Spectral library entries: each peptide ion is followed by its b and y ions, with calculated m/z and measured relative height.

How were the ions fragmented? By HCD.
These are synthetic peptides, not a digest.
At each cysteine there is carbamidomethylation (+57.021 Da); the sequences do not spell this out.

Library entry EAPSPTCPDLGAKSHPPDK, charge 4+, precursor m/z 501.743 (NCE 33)
147.113 = 14% <y1>,
201.087 = 10% <b2>,
228.626 = 15% <y4^2>,
262.140 = 5% <y2>,
298.140 = 2% <b3>,
312.835 = 1% <y9^3>,
350.529 = 9% <y10^3>,
359.193 = 18% <y3>,
385.172 = 2% <b4>,
404.719 = 5% <y7^2>,
421.223 = 15% <y12^3>,
440.238 = 6% <y8^2>,
456.245 = 100% <y4>,
468.749 = 31% <y9^2>,
474.566 = 4% <y13^3>,
525.291 = 46% <y10^2>,
540.600 = 39% <y15^3>,
569.610 = 5% <y16^3>,
582.804 = 20% <y11^2>,
593.304 = 2% <y5>,
631.330 = 67% <y12^2>,
680.336 = 12% <y6>,
711.346 = 22% <y13^2>,
761.870 = 18% <y14^2>,
808.431 = 10% <y7>,
810.396 = 16% <y15^2>,
853.912 = 4% <y16^2>,
936.490 = 16% <y9>,
1049.574 = 3% <y10>,
1164.601 = 3% <y11>,
1261.654 = 9% <y12>

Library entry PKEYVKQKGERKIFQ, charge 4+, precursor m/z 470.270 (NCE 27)
147.076 = 89% <y1>,
226.155 = 22% <b2>,
294.145 = 11% <y2>,
454.273 = 11% <y11^3>,
503.296 = 22% <y8^2>,
508.628 = 22% <y12^3>,
551.642 = 56% <y13^3>,
567.325 = 33% <y9^2>,
578.002 = 56% <b14^3>,
594.340 = 100% <y14^3>,
617.329 = 11% <b5>,
631.372 = 22% <y10^2>

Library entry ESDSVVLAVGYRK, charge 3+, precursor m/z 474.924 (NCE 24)
147.113 = 6% <y1>,
217.082 = 2% <b2>,
262.153 = 2% <y4^2>,
311.687 = 6% <y5^2>,
347.206 = 12% <y6^2>,
403.748 = 29% <y7^2>,
453.282 = 100% <y8^2>,
502.816 = 53% <y9^2>,
523.299 = 20% <y4>,
546.332 = 50% <y10^2>,
603.846 = 53% <y11^2>,
617.278 = 2% <b6>,
622.367 = 17% <y5>,
647.362 = 13% <y12^2>,
693.404 = 24% <y6>,
730.362 = 2% <b7>,
806.488 = 11% <y7>,
905.557 = 3% <y8>

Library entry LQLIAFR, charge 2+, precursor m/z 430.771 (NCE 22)
175.119 = 2% <y1>,
242.150 = 64% <b2>,
322.187 = 3% <y2>,
355.234 = 14% <b3>,
374.229 = 5% <y6^2>,
393.224 = 16% <y3>,
468.318 = 1% <b4>,
506.309 = 29% <y4>,
619.393 = 100% <y5>,
747.451 = 6% <y6>

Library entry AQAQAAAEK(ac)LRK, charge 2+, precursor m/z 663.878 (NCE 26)
147.113 = 4% <y1>,
200.103 = 68% <b2>,
271.140 = 34% <b3>,
303.214 = 9% <y2>,
399.199 = 14% <b4>,
416.298 = 6% <y3>,
464.782 = 6% <y8^2>,
470.236 = 21% <b5>,
528.812 = 24% <y9^2>,
541.273 = 11% <b6>,
564.330 = 100% <y10^2>,
586.404 = 13% <y4>,
590.825 = 9% <b11^2>,
612.310 = 7% <b7>,
628.359 = 18% <y11^2>,
715.446 = 22% <y5>,
786.483 = 45% <y6>,
857.520 = 72% <y7>,
928.557 = 69% <y8>,
1056.616 = 34% <y9>,
1127.653 = 65% <y10>

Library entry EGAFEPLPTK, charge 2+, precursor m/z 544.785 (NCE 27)
147.113 = 5% <y1>,
187.071 = 9% <b2>,
248.160 = 4% <y2>,
258.108 = 9% <b3>,
278.179 = 2% <y5^2>,
345.213 = 61% <y3>,
405.177 = 2% <b4>,
416.234 = 4% <y7^2>,
458.297 = 4% <y4>,
534.219 = 2% <b5>,
555.350 = 100% <y5>,
684.393 = 23% <y6>,
744.356 = 2% <b7>,
831.461 = 21% <y7>,
902.498 = 6% <y8>,
959.520 = 4% <y9>

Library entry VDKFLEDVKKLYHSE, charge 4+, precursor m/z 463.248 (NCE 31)
148.060 = 14% <y1>,
215.103 = 9% <b2>,
235.092 = 31% <y2>,
335.191 = 12% <y8^3>,
343.198 = 4% <b3>,
372.151 = 18% <y3>,
373.533 = 2% <y9^3>,
388.701 = 8% <y6^2>,
424.213 = 1% <b7^2>,
452.748 = 15% <y7^2>,
454.242 = 4% <y11^3>,
490.266 = 10% <b4>,
502.282 = 53% <y8^2>,
535.215 = 12% <y4>,
539.300 = 3% <b13^3>,
545.963 = 30% <y13^3>,
559.796 = 26% <y9^2>,
568.310 = 2% <b14^3>,
584.305 = 100% <y14^3>,
603.350 = 5% <b5>,
624.317 = 33% <y10^2>,
648.299 = 17% <y5>,
680.859 = 43% <y11^2>,
732.393 = 2% <b6>,
754.393 = 72% <y12^2>,
776.394 = 25% <y6>,
847.420 = 6% <b7>,
904.489 = 8% <y7>,
1003.557 = 2% <y8>,
1118.584 = 2% <y9>,
1247.627 = 2% <y10>

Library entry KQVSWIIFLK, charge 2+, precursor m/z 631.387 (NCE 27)
147.113 = 30% <y1>,
257.161 = 10% <b2>,
260.197 = 30% <y2>,
356.229 = 20% <b3>,
407.265 = 40% <y3>,
520.349 = 20% <y4>,
558.334 = 20% <b9^2>,
633.433 = 10% <y5>,
742.425 = 20% <b6>,
819.513 = 10% <y6>,
855.509 = 30% <b7>,
906.545 = 60% <y7>,
1002.577 = 30% <b8>,
1005.613 = 100% <y8>,
1115.661 = 20% <b9>,
1133.672 = 80% <y9>